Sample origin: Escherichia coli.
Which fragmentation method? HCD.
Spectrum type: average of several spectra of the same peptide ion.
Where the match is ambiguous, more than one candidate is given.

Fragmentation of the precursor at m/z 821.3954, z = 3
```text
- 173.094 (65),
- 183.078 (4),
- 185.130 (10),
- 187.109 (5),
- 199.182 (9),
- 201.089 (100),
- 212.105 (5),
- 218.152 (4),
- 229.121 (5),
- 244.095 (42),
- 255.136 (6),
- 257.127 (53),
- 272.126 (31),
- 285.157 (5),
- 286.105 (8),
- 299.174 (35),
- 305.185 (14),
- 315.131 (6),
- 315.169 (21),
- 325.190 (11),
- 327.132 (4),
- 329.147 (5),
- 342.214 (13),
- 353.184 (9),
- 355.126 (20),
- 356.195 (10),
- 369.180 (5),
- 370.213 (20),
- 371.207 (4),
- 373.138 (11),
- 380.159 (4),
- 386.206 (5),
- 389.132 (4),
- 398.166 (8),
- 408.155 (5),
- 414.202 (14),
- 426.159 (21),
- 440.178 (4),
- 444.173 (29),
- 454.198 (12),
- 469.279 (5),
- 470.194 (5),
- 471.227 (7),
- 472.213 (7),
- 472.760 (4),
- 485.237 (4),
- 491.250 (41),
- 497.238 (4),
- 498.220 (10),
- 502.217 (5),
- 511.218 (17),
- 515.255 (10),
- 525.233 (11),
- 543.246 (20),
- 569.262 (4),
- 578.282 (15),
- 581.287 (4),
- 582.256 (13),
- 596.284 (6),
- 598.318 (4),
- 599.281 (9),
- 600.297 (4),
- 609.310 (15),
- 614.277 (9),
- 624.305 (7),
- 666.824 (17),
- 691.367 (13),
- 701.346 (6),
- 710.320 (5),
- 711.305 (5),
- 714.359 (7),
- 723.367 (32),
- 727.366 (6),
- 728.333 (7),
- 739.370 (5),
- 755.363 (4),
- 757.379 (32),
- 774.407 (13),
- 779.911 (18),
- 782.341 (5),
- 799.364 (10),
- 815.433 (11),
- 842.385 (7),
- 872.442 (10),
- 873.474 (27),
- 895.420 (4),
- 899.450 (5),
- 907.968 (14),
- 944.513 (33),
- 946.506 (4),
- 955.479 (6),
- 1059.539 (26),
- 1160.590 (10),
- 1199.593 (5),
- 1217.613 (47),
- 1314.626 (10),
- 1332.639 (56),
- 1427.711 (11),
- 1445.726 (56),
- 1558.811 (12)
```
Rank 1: AEAGDVANAILDGTDAVM[Carbamidomethyl]LSGESAK
P(correct): 90%
Competing matches: none in contention
Theoretical neutral mass: 2461.1642 Da
Share of listed intensity explained: 42%
Bond coverage: 13 of 24
From protein: Pyruvate kinase I (pykF, P0AD61)
Residues: 293-317
Organism: Escherichia coli
Annotation: 173.094: a_2+ | 183.078: b_2-H2O+ | 201.089: b_2+ | 218.152: y_2+ | 244.095: AGD internal | 257.127: ANA internal | 272.126: b_3+ | 285.157: VAN internal | 299.174: NAI internal | 305.185: y_3+ | 329.147: b_4+ | 356.195: VANA internal | 370.213: ANAI internal | 373.138: EAGD internal | 389.132: DGTD internal | 444.173: b_5+ | 491.250: y_5+ | 515.255: a_6+ | 525.233: b_6-H2O+ | 543.246: b_6+ | 578.282: y_6+ | 614.277: b_7+ | 624.305: y_12-H2O++ | 691.367: y_7+ | 710.320: b_8-H2O+ | 711.305: b_8-NH3+ | 728.333: b_8+ | 782.341: b_9-NH3+ | 799.364: b_9+ | 895.420: b_10-NH3+